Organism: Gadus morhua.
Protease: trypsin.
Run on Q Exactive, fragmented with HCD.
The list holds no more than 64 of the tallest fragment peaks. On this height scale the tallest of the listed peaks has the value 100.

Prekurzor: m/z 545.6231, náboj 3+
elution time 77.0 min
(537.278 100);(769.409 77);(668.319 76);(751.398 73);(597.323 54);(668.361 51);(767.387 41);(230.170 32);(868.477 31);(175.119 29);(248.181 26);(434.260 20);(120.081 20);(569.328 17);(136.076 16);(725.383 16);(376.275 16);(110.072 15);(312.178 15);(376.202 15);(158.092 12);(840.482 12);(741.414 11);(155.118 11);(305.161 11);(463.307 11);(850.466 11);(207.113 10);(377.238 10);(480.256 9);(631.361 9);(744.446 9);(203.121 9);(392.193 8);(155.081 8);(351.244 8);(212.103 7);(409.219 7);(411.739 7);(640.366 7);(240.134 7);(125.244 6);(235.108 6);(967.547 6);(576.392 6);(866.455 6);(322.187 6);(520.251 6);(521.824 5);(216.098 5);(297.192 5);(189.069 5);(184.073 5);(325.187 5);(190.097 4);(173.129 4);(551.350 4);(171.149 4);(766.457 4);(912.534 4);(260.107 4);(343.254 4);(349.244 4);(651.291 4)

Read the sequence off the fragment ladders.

Precursor at m/z 545.6231 and 3+, hence neutral mass 1633.847 Da.

y series | from C-terminus | start H2O + H+ (19.018):
y1 175.119: +156.101 = R
y2 322.187: +147.068 = F
y3 409.219: +87.032 = S
y4 480.256: +71.037 = A
y5 537.278: +57.022 = G
y6 668.319: +131.041 = M
y7 767.387: +99.068 = V
y8 866.455: +99.068 = V
Delta mass, final y ion to intact peptide (MH+): 768.40 = an unread stretch

Reading from the N-terminal end, the b series starts at a proton (1.007):
b1 377.238: +376.231 = F with the terminal +229.16
b2 434.260: +57.022 = G
b3 597.323: +163.063 = Y
b4 668.361: +71.038 = A
b5 769.409: +101.048 = T
b6 868.477: +99.068 = V
b7 967.547: +99.070 = V

The matching peptide is [+229.1629]-FGYATVVMGASFR; 1633.849 Da is its calculated mass.

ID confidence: 99%
Annotation:
537.28  y5
769.41  b5
668.32  y6
751.40  b5-H2O
597.32  b3
668.36  b4
767.39  y7
230.17  tag ion
868.48  b6
175.12  y1
434.26  b2
120.08  immonium F
569.33  a3
136.08  immonium Y
158.09  y1-NH3
840.48  a6
741.41  a5
305.16  y2-NH3
850.47  b6-H2O
207.11  int. YA-CO
377.24  b1
480.26  y4
392.19  y3-NH3
409.22  y3
640.37  a4
235.11  int. YA
967.55  b7
866.46  y8
322.19  y2
520.25  y5-NH3
216.10  int. GAS
189.07  int. MG
260.11  int. MGA
349.24  a1
651.29  y6-NH3